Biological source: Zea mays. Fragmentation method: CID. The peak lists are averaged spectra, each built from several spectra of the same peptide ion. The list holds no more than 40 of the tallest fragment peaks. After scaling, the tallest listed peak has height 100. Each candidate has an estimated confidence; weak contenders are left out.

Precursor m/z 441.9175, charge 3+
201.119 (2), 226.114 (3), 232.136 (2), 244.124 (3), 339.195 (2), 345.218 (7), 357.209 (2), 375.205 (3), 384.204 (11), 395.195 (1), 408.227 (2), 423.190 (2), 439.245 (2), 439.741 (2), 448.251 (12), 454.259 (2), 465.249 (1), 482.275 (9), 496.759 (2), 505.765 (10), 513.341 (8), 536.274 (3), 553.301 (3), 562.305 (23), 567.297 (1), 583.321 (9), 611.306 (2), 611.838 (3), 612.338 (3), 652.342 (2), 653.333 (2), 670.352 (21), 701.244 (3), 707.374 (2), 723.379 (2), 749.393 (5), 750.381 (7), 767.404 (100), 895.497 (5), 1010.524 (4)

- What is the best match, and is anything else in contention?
  TVLDKPSTHIGR
Reliability: firm, 99%

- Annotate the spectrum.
  767.404: y7+
562.305: y10++
670.352: y6+
448.251: y8++
384.204: y7++
505.765: y9++
482.275: y4+
583.321: y5+
750.381: y7-NH3+
345.218: y3+
749.393: y7-H2O+
895.497: y8+
1010.524: y9+
375.205: y10+++
612.338: y11++ 13C
244.124: int DK
553.301: y10-H2O++
611.838: y11++
536.274: int PSTHI
652.342: y6-H2O+
439.741: y8-NH3++
423.190: int PSTH
232.136: y2+
357.209: int LDK
496.759: y9-H2O++
439.245: y8-H2O++
201.119: b2+
454.259: int LDKP
408.227: y11+++
465.249: y4-NH3+